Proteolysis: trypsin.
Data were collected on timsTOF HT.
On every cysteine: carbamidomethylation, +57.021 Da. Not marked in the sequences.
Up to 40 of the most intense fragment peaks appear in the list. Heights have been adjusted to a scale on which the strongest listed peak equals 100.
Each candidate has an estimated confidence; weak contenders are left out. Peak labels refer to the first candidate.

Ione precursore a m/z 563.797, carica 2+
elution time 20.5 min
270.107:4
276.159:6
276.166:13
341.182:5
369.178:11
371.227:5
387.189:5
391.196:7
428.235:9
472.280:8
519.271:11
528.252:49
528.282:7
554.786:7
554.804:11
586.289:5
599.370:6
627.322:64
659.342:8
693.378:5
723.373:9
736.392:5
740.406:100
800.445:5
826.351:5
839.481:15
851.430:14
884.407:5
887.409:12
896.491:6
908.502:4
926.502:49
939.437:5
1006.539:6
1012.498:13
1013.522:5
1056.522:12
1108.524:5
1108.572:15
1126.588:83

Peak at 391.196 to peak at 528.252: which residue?
The match is histidine (H): gap 137.056, residue mass 137.059.

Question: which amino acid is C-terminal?
The residue is arginine (R).

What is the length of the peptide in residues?
10 residues in total.

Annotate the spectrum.
276.166 -> y2 +TR, 391.196 -> y3 +D, 528.252 -> y4 +H, 627.322 -> y5 +V, 740.406 -> y6 +L, 839.481 -> y7 +V, 926.502 -> y8 +S, 528.282 -> y9^2+ +E, 387.189 -> b4, 736.392 -> b7 +LVH, 851.430 -> b8 +D, 723.373 -> y6-17, 908.502 -> y8-18, 519.271 -> y9-18^2+, 270.107 -> b3-18, 369.178 -> b4-18, 554.786 -> p-18^2+, 1126.588 -> p

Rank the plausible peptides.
{"AESVLVHDTR": "99%"}

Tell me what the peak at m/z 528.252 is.
Assignment for m/z 528.252: y4, i.e. the last 4 residues (HDTR), charge 1+.

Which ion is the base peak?
The m/z 740.406 peak is y6, meaning the last 6 residues (LVHDTR), charge 1+.

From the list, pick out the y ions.
y2, y3, y4, y5, y6, y7, y8 and y9.